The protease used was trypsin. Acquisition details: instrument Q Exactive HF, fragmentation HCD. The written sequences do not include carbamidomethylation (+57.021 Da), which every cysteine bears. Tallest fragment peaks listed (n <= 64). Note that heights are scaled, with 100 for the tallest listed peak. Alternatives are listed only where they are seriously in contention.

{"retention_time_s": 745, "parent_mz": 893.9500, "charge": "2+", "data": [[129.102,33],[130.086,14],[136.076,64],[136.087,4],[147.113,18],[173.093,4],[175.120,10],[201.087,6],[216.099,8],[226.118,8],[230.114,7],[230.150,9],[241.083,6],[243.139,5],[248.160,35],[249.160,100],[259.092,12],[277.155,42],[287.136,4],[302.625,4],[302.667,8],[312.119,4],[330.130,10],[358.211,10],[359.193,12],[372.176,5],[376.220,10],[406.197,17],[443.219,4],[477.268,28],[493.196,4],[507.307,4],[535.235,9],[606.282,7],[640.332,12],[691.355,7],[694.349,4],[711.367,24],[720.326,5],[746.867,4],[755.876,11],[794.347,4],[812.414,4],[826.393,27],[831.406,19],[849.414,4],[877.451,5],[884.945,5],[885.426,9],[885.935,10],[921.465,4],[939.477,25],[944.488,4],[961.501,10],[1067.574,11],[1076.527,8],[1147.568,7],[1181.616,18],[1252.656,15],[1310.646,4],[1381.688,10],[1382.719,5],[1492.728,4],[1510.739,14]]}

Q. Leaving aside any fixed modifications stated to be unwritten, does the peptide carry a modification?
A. No, none to report.

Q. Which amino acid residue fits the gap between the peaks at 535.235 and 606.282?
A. Peak-to-peak difference 71.047; matches alanine (A), residue mass 71.037.

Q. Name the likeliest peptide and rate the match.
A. YIEEANKIDAYTQTK
Confidence in the match: 99%
Also possible: nothing close

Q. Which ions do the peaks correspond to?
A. 249.160 = a(2), 136.076 = immonium Y, 277.155 = b(2), 248.160 = y(2), 129.102 = y(1)-18, 477.268 = y(4), 826.393 = y(7), 939.477 = y(8), 711.367 = y(6), 147.113 = y(1), 1181.616 = y(10), 406.197 = b(3), 1252.656 = y(11), 1510.739 = y(13), 130.086 = y(1)-17, 259.092 = internal-EE, 640.332 = y(5), 359.193 = y(3)-17, 1067.574 = y(9), 755.876 = y(13)^2+, 885.935 = precursor-17^2+ isotope, 1381.688 = y(12), 358.211 = y(3)-18, 376.220 = y(3), 330.130 = internal-EEA, 961.501 = b(8), 230.150 = y(2)-18, 535.235 = b(4), 885.426 = precursor-17^2+, 1076.527 = b(9), 1147.568 = b(10), 606.282 = b(5), 230.114 = internal-TQ, 691.355 = y(12)^2+, 201.087 = internal-EA, 241.083 = internal-EE-18, 720.326 = b(6), 884.945 = precursor-18^2+, 372.176 = internal-IEE, 694.349 = y(6)-17, 746.867 = y(13)-18^2+, 173.093 = internal-EA-28, 312.119 = internal-EEA-18, 921.465 = y(8)-18, 812.414 = y(14)^2+, 1492.728 = y(13)-18

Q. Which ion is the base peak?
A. The ion observed at m/z 249.160 is a(2). It represents the first 2 residues (YI), charge 1+, minus CO.

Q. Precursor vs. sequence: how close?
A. m/z (calc) = 893.9465; error = +3.9 ppm.

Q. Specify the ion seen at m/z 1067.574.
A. Identity of m/z 1067.574: y(9) - the last 9 residues (KIDAYTQTK), charge 1+.

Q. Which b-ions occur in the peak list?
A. b2, b3, b4, b5, b6, b8, b9 and b10.